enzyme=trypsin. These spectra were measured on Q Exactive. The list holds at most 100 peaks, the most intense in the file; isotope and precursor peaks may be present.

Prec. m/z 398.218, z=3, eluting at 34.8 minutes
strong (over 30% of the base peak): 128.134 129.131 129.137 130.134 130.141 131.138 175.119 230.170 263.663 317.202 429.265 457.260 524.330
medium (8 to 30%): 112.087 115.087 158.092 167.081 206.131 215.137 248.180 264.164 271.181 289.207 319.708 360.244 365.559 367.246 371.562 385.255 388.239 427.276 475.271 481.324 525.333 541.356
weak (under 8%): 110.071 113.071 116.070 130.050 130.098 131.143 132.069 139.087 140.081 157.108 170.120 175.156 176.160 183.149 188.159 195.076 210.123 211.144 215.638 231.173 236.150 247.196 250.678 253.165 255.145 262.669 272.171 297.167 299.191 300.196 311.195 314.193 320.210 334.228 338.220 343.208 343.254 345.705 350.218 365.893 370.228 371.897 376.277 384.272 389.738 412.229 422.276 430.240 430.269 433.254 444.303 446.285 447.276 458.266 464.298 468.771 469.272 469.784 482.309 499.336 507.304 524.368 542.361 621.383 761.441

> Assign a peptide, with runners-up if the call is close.
(tmt)-TLPRS(ph)GPR
Probability correct: 95%

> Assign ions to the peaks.
imm R-NH3 = 112.087, reporter = 128.134, reporter = 129.131, reporter = 129.137, reporter = 130.134, reporter = 130.141, reporter = 131.138, reporter = 131.143, y1-H2O = 157.108, y1-NH3 = 158.092, y1 = 175.119, tag ion = 230.170, tag ion isotope = 231.173, y2-NH3 = 255.145, y2 = 272.171, precursor-H3PO4 3+ = 365.559, precursor-H3PO4 3+ isotope = 365.893, b2 = 444.303, b3 = 541.356, b3 isotope = 542.361